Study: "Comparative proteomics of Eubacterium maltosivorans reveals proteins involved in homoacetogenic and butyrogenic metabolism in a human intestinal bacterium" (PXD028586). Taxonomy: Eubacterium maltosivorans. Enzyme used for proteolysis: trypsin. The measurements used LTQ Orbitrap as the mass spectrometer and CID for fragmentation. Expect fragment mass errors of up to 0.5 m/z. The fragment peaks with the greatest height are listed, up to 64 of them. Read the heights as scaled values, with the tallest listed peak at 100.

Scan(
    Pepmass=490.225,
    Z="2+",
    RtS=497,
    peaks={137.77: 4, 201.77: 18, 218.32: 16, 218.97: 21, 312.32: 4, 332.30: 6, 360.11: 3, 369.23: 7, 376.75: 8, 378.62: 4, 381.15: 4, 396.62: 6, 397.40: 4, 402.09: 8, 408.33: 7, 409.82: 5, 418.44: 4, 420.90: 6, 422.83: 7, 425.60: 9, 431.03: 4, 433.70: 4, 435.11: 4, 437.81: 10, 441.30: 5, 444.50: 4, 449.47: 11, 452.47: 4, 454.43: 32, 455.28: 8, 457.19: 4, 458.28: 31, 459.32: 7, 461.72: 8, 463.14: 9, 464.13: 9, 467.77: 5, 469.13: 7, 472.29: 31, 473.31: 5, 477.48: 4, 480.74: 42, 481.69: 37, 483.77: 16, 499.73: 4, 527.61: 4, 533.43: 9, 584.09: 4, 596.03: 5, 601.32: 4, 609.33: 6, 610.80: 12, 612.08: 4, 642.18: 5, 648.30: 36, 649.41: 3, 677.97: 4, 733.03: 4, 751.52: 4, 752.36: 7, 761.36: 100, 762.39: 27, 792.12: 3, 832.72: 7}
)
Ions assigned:
218.32,y(2)+
533.43,y(5)+
648.30,y(6)+
761.36,y(7)+
218.97,b(2)+
332.30,b(3)+
480.74,p-H2O++
649.41,y(6)+ isotope
Best match: AM(ox)IDDAEAK, 0.99
Calculated monoisotopic mass: 978.4328 Da
Bonds covered: 4 of 8
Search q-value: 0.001
Protein match: Cysteine synthase (cysK, A0A4P9CC48)
Location: 53-61
Measured neutral mass: 978.435 Da
Stretches of unproven order: A1-M2, D5-E7, A8-K9